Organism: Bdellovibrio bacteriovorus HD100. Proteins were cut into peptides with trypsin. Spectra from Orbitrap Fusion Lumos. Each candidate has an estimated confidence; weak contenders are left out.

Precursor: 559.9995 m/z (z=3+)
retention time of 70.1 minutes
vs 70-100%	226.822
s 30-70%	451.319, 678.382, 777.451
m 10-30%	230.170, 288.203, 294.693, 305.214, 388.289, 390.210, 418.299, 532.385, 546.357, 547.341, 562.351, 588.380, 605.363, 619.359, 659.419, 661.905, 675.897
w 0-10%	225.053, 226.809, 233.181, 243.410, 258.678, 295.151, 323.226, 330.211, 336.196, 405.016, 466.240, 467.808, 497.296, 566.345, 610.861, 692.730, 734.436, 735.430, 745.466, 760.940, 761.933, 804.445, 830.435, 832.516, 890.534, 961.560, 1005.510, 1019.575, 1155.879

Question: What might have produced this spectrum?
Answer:
1. (+304.21)-LEMVIEAHK(+304.21) (0.99)

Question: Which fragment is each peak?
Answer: y1 = 451.319, y2 = 588.380, y2^2 = 294.693, y3 = 659.419, y3^2 = 330.211, b1 = 418.299, b2 = 547.341, b3 = 678.382, b4 = 777.451, b5 = 890.534, b6 = 1019.575, tag ion = 305.214

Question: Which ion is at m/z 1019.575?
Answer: m/z 1019.575 corresponds to b6, i.e. the first 6 residues (LEMVIE), charge 1+.

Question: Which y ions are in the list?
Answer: y1, y2 and y3.

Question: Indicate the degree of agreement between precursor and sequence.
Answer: The error is -0.8 ppm relative to the theoretical m/z of 560.0000.

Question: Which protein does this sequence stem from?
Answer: Bdellovibrio beta-sandwich domain-containing protein (Bd3812, Q6MGV9), residues 104 to 112.